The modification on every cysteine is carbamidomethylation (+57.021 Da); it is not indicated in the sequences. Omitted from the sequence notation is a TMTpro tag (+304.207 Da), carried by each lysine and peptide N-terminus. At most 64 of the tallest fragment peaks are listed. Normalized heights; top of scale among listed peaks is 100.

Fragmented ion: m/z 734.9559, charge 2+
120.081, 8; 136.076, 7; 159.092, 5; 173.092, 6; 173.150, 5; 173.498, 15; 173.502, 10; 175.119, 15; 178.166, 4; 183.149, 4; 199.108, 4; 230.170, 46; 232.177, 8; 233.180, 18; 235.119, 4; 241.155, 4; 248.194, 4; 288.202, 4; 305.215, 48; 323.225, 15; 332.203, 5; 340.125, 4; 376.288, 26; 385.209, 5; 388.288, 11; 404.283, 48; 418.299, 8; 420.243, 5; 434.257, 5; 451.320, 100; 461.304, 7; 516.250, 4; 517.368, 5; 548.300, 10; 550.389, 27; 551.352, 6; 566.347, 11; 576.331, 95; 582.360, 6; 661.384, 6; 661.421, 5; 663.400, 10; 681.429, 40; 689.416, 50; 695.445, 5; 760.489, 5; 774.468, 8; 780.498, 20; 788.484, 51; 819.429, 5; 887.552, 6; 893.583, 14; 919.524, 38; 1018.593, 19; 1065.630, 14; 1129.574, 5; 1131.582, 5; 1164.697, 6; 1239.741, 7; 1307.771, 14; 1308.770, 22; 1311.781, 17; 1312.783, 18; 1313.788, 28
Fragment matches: 451.320 y1 | 550.389 y2 | 681.429 y3 | 780.498 y4 | 893.583 y5 | 1065.630 y7 | 404.283 b1 | 461.304 b2 | 576.331 b3 | 689.416 b4 | 788.484 b5 | 919.524 b6 | 1018.593 b7 | 376.288 a1 | 661.421 a4 | 760.489 a5 | 385.209 int GDIV | 305.215 whole tag
Interpretation: VGDIVMVK
Estimated probability: 0.99
Error: -0.5 ppm; Bonds covered: 7 of 7; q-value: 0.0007; Order not shown by the fragments: none

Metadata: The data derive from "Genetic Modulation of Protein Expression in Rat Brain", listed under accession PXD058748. The sample was taken from Rattus norvegicus. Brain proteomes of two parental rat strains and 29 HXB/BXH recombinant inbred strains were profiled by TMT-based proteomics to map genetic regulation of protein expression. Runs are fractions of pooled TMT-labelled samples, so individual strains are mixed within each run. The sample: material: whole brain. Proteins were subjected to digestion with trypsin. Acquisition: HCD on Orbitrap Fusion.